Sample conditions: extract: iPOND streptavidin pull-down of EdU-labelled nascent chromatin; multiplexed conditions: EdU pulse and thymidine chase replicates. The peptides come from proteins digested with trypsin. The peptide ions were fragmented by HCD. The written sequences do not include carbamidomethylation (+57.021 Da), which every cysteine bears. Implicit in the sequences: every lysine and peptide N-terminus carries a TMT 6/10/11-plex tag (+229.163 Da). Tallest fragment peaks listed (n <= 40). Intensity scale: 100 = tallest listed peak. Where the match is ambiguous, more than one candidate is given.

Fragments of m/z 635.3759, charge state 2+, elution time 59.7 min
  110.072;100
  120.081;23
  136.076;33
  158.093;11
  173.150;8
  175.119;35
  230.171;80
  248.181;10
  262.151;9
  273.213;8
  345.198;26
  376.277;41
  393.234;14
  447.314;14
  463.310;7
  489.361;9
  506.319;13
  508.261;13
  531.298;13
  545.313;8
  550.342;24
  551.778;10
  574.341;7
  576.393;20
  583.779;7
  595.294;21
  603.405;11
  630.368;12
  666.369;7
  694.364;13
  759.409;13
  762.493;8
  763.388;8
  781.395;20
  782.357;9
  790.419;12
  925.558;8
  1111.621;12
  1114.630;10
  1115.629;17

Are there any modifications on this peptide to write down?
No, none to report.

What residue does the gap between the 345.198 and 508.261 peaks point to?
Observed difference: 163.063. Matching residue: tyrosine (Y). Residue mass: 163.063.

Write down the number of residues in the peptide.
The peptide is 7 residues long.

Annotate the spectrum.
376.277 y1+
489.361 y2+
576.393 y3+
762.493 y5+
925.558 y6+
345.198 b1+
508.261 b2+
595.294 b3+
694.364 b4+
781.395 b5+
763.388 b5-H2O+
666.369 a4+
136.076 Imm-Y
230.171 intact tag

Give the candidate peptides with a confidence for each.
DYSVSIK - 95%